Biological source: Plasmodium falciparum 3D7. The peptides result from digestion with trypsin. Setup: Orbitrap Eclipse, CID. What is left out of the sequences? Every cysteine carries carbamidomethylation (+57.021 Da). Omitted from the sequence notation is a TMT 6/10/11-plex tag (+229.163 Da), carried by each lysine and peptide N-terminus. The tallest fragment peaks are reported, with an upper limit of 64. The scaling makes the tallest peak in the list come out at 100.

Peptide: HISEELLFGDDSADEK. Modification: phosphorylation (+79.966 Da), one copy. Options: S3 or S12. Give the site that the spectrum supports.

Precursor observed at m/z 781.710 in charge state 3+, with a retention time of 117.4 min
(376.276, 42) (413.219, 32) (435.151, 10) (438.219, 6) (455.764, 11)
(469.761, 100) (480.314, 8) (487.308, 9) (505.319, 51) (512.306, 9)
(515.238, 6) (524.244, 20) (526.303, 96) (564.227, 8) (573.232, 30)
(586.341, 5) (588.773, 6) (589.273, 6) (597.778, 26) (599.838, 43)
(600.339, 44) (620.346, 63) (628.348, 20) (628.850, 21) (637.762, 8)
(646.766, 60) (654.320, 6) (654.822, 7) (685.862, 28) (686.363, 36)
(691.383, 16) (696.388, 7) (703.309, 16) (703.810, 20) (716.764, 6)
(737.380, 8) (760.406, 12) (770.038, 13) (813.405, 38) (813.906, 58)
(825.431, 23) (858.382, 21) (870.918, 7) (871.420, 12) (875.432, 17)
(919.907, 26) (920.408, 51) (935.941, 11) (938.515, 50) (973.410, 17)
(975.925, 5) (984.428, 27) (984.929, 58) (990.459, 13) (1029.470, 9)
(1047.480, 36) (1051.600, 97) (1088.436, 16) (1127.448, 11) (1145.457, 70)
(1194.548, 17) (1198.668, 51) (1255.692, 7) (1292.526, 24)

Assigned site S12: HISEELLFGDDS[Phospho]ADEK. Evidence: b6++ at 469.761, b7++ at 526.303 and b7 at 1051.600. Fits S12. Does not fit S3.

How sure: 99%
Ion assignments: {"376.28": "y1", "413.22": "b5++", "435.15": "int. FGDD", "438.22": "y6-H3PO4++", "469.76": "b6++", "480.31": "b2", "487.31": "y2-H2O", "505.32": "y2", "524.24": "y8-H3PO4++", "526.30": "b7++", "564.23": "y8-H2O++", "573.23": "y8++", "597.78": "y9-H3PO4++", "599.84": "b8++", "600.34": "b8++ iso1", "620.35": "y3", "628.35": "b9++", "628.85": "b9++ iso1", "637.76": "y9-H2O++", "646.77": "y9++", "654.32": "y10-H3PO4++", "654.82": "y10-H3PO4++ iso1", "685.86": "b10++", "686.36": "b10++ iso1", "691.38": "y4", "696.39": "b4", "703.31": "y10++", "703.81": "y10++ iso1", "760.41": "y5-H3PO4", "813.41": "b13-H3PO4++", "813.91": "b13-H3PO4++ iso1", "825.43": "b5", "858.38": "y5", "870.92": "b14-H3PO4++", "871.42": "b14-H3PO4++ iso1", "875.43": "y6-H3PO4", "919.91": "b14++", "920.41": "b14++ iso1", "938.52": "b6", "973.41": "y6", "984.43": "b15++", "984.93": "b15++ iso1", "990.46": "y7-H3PO4", "1047.48": "y8-H3PO4", "1051.60": "b7", "1088.44": "y7", "1127.45": "y8-H2O", "1145.46": "y8", "1194.55": "y9-H3PO4", "1198.67": "b8", "1255.69": "b9", "1292.53": "y9"}